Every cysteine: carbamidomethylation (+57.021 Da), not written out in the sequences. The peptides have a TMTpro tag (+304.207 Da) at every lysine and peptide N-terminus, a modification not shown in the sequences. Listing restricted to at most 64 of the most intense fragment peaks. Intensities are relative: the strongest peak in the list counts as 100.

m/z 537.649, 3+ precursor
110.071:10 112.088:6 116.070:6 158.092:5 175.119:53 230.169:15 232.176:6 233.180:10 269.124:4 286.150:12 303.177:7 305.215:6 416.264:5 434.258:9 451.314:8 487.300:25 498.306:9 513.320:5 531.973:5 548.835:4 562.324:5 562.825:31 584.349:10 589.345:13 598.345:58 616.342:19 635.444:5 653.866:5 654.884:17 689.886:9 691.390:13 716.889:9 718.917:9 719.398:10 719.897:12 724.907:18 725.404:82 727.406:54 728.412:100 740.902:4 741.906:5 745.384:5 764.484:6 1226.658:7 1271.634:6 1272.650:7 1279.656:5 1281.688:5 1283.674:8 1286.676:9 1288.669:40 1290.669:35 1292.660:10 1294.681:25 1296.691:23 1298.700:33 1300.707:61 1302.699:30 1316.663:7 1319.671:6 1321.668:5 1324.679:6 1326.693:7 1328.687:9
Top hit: EKEEAIQR 99%
Formula: C57[13C]14H121N15[15N]4O22
Calculated monoisotopic mass: 1609.9285 Da
Share of listed intensity explained: 29%
Bond coverage: 7 of 7
Protein: Formin-like protein 2 (FMNL2, Q96PY5)
Position in protein: 457-464
Neutral mass: 1609.925 Da
Labelled peaks: immonium R-NH3 (112.09), y1-NH3 (158.09), y1 (175.12), y2-NH3 (286.15), y2 (303.18), intact tag (305.22), y3 (416.26), b1 (434.26), y4 (487.30), b3^2+ (498.31), precursor-NH3^3+ (531.97), b4^2+ (562.83), y7^2+ (589.35), b5^2+ (598.35), y5 (616.34), b6^2+ (654.88), int. KEE (691.39), b7^2+ (718.92), y6 (745.38)

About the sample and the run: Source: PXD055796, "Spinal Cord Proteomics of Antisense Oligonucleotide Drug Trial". The biological source of the sample is Homo sapiens. Digestion enzyme: trypsin. The instrument was Orbitrap Astral, and the fragmentation method was HCD.